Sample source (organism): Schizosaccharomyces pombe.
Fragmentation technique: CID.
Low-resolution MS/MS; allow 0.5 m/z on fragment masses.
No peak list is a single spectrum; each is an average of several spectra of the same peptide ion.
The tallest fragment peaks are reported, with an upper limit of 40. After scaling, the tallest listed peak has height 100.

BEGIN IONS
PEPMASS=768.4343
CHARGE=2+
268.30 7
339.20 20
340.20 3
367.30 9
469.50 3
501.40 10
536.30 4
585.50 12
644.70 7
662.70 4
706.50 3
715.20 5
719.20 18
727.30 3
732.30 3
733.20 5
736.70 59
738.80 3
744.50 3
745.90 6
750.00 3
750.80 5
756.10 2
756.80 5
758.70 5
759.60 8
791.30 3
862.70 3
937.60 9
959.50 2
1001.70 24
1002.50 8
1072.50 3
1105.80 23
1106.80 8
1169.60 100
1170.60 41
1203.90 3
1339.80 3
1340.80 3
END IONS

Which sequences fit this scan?
VPGLPAPIENM[+15.9949]ILR
Conf.: very strong
Next best: none close

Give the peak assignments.
a4	339.20
b4	367.30
y8²⁺	501.40
y10²⁺	585.50
y5	662.70
y13²⁺	719.20
precursor-H2O²⁺	759.60
y8	1001.70
y9	1072.50
y10	1169.60
y10 isotope	1170.60
y12	1339.80
y12 isotope	1340.80

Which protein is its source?
Pre-mRNA-splicing factor spp42 (spp42, O14187), residues 751 to 764.

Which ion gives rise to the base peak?
Identity of m/z 1169.60: y10 - the last 10 residues (PAPIENMILR), charge 1+.

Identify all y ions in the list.
y5, y8, y9, y10, y12 and y13.